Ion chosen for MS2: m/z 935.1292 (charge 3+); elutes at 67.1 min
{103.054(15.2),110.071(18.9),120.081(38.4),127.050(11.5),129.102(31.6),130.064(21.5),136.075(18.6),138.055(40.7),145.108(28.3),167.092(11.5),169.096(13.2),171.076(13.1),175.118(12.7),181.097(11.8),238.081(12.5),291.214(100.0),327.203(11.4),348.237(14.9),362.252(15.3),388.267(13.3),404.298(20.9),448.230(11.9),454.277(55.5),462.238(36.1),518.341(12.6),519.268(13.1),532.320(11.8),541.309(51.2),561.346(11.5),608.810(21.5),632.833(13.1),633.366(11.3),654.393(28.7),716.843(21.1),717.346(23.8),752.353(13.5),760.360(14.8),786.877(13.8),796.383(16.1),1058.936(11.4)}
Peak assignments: 120.081: imm F, 136.075: imm Y, 145.108: tag ion, 291.214: y1, 448.230: b3-H2O, 454.277: y2, 541.309: y3, 608.810: b8++, 654.393: y4, 716.843: b10++, 717.346: b10++ iso1, 760.360: b11++, 786.877: b12-H2O++
Putative IDs:
1. (+144.10)-SFSTFDK(+144.10)DTDSAITNC(+57.02)ALSYK(+144.10) 0.90
Modifications: an iTRAQ 4-plex tag on the N-terminus, an iTRAQ 4-plex tag on K7, carbamidomethylation on C16 and an iTRAQ 4-plex tag on K21; Elemental formula: C114[13C]9H191N28[15N]3O41S; Calculated monoisotopic mass: 2802.3747 Da; Mass error: -3.2 ppm; Backbone bonds with an ion: 7 of 20; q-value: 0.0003; Species: Homo sapiens; Order not shown by the fragments: S1-D8, T9-D10, A12-A17

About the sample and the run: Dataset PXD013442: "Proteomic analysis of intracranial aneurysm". The sample originates from Homo sapiens. The sample: material: brain vessel tissue; groups in itraq mix: control and three intracranial aneurysm subgroups (pooled). Digestion of the proteins employed trypsin. The instrument was LTQ Orbitrap, and the fragmentation method was HCD.